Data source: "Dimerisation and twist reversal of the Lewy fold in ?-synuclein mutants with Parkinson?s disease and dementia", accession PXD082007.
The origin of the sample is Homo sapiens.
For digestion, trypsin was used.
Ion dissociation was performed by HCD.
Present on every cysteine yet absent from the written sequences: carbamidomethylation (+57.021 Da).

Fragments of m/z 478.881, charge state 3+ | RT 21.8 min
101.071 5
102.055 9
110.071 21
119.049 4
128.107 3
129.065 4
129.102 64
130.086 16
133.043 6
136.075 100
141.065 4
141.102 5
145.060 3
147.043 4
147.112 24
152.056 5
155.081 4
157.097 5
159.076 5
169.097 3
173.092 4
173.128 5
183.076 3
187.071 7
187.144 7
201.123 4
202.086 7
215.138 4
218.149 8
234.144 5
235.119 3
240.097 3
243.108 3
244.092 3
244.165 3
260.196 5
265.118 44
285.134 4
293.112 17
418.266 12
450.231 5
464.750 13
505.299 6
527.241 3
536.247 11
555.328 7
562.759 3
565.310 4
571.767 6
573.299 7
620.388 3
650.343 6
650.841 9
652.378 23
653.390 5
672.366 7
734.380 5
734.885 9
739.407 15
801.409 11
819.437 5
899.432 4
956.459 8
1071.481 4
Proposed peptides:
- YEADGCSPHGTLK | near certain
Mods: only the fixed ones; Molecular formula: C60H91N17O22S; Theoretical neutral mass: 1433.6245 Da; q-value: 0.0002; Protein match: IQ motif and SEC7 domain-containing protein 2 (IQSEC2, Q5JU85); Species: Homo sapiens; Observed mass: 1433.621 Da; Cleavage: one end was not made by the enzyme
Ions assigned: 136.075 -> imm. Y | 129.102 -> y1-18 | 265.118 -> a2 | 147.112 -> y1 | 652.378 -> y6 | 110.071 -> imm. H | 293.112 -> b2 | 130.086 -> y1-17 | 739.407 -> y7 | 418.266 -> y4 | 536.247 -> y10^2+ | 102.055 -> imm. E | 956.459 -> y9 | 187.144 -> internal TL-28 | 555.328 -> y5 | 187.071 -> internal AD | 571.767 -> y11^2+ | 133.043 -> imm. C(cam) | 260.196 -> y2 | 159.076 -> internal GT | 450.231 -> y8^2+ | 1071.481 -> y10 | 215.138 -> internal TL | 201.123 -> y4-17^2+ | 141.065 -> internal GT-18 | 899.432 -> y8 | 244.092 -> internal ADG | 527.241 -> y10-18^2+ | 235.119 -> internal PH | 562.759 -> y11-18^2+